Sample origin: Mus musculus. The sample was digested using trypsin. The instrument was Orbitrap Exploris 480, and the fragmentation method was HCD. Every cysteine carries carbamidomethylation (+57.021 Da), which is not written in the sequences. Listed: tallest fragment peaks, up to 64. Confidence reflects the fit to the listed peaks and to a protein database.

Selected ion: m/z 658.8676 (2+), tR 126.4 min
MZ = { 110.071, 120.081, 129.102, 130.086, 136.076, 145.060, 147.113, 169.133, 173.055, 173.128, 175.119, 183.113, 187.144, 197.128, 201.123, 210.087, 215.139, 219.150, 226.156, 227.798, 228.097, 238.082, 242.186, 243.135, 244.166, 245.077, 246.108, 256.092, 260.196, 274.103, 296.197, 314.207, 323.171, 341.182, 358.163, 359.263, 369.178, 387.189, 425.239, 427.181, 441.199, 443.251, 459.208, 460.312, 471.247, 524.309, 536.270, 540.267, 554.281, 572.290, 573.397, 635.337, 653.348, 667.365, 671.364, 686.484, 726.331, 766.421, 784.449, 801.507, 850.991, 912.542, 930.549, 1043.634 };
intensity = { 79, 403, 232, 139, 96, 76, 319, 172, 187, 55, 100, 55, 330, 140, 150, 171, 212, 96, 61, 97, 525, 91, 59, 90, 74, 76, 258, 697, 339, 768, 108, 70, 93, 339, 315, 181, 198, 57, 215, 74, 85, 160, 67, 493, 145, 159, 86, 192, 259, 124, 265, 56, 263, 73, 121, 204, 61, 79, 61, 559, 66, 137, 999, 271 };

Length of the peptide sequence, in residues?
Number of residues: 12.

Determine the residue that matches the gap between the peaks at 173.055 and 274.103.
The interval measures 101.048 and matches threonine (T), residue mass 101.048.

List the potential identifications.
  DGTIEDIITVLK, probability 99%

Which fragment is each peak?
147.113: y1+, 260.196: y2+, 359.263: y3+, 460.312: y4+, 573.397: y5+, 686.484: y6+, 801.507: y7+, 930.549: y8+, 1043.634: y9+, 173.055: b2+, 274.103: b3+, 387.189: b4+, 129.102: y1-H2O+, 130.086: y1-NH3+, 242.186: y2-H2O+, 912.542: y8-H2O+, 256.092: b3-H2O+, 369.178: b4-H2O+, 726.331: b7-H2O+, 145.060: a2+, 246.108: a3+, 173.128: TV-CO internal, 183.113: TV-H2O internal, 187.144: TI-CO internal, 197.128: TI-H2O internal, 201.123: TV internal, 215.139: TI internal, 243.135: IE internal, 245.077: ED internal, 296.197: ITV-H2O internal, 314.207: ITV internal, 358.163: IED internal, 443.251: DIIT internal, 459.208: TIED internal, 471.247: IEDI internal